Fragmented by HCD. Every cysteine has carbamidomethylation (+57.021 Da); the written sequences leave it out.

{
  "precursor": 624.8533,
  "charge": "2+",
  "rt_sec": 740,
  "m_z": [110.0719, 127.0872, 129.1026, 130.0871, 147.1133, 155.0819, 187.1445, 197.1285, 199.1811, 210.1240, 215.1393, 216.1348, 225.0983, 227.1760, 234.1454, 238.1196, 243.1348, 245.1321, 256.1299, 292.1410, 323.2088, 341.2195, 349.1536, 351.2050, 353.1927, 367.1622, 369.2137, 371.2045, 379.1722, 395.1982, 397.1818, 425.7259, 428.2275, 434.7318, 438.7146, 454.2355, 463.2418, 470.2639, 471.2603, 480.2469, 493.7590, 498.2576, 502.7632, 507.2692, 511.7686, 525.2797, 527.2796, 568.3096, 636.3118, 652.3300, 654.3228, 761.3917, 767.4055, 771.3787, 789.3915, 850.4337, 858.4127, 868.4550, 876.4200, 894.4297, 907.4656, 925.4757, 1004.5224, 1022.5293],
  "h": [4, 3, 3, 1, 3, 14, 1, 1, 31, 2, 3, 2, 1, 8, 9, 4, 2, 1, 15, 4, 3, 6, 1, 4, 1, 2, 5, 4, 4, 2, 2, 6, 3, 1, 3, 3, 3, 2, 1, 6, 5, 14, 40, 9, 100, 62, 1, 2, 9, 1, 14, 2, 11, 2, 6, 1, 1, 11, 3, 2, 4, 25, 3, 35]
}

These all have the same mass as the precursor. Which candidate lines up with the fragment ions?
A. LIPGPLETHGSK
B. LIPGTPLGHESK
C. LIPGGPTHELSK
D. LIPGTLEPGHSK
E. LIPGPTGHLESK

Which one? D, LIPGTLEPGHSK.

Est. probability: 99%
Assignments: 110.07 is imm. H, 127.09 is internal PG-CO, 129.10 is y1-H2O, 130.09 is y1-NH3, 147.11 is y1, 155.08 is internal PG, 187.14 is internal TL-CO, 197.13 is internal TL-H2O, 199.18 is a2, 215.14 is internal TL, 216.13 is y2-H2O, 225.10 is internal HS, 227.18 is b2, 234.15 is y2, 238.12 is internal PGT-H2O, 243.13 is internal LE, 256.13 is internal PGT, 292.14 is internal PGH, 353.19 is y3-H2O, 369.21 is internal IPGT, 371.20 is y3, 379.17 is internal PGHS, 425.73 is y8-H2O^2+, 428.23 is y4, 434.73 is y8^2+, 454.24 is y9-H2O^2+, 463.24 is y9^2+, 498.26 is internal PGTLE, 502.76 is y10-H2O^2+, 507.27 is y5-H2O, 511.77 is y10^2+, 525.28 is y5, 568.31 is y11^2+, 636.31 is y6-H2O, 654.32 is y6, 767.41 is y7, 868.46 is y8, 907.47 is y9-H2O, 925.48 is y9, 1004.52 is y10-H2O, 1022.53 is y10